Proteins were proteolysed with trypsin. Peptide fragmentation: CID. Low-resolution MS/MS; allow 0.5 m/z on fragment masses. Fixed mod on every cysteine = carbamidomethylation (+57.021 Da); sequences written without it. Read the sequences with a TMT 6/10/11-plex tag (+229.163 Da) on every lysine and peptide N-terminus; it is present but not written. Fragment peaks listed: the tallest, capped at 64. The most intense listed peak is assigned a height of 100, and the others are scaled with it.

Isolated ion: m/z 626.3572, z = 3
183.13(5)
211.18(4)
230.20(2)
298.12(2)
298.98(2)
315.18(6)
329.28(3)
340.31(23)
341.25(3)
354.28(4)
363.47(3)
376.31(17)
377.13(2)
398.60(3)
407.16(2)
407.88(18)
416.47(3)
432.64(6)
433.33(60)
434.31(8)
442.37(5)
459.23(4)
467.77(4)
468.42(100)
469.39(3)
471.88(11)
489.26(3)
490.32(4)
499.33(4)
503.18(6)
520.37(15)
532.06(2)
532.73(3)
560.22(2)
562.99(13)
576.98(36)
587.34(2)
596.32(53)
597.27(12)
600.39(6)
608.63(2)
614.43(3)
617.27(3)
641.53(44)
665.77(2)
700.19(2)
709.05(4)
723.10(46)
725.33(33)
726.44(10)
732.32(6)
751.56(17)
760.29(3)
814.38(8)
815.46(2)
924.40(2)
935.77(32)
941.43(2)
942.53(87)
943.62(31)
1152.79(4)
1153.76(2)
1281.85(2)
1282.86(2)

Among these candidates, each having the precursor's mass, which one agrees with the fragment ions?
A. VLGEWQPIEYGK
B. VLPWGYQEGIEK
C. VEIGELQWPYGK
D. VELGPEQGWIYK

VLGEWQPIEYGK, candidate A.

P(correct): 0.99
Fragment annotation: 329.28 (b1), 376.31 (y1), 377.13 (y1 iso1), 407.88 (b5^2), 433.33 (y2), 434.31 (y2 iso1), 442.37 (b2), 459.23 (y6-H2O^2), 468.42 (y6^2), 471.88 (b6^2), 499.33 (b3), 520.37 (b7^2), 576.98 (b8^2), 596.32 (y3), 597.27 (y3 iso1), 600.39 (a4), 641.53 (b9^2), 723.10 (b10^2), 725.33 (y4), 726.44 (y4 iso1), 751.56 (b11^2), 814.38 (b5), 815.46 (b5 iso1), 942.53 (b6), 943.62 (b6 iso1), 1152.79 (b8), 1153.76 (b8 iso1), 1281.85 (b9), 1282.86 (b9 iso1)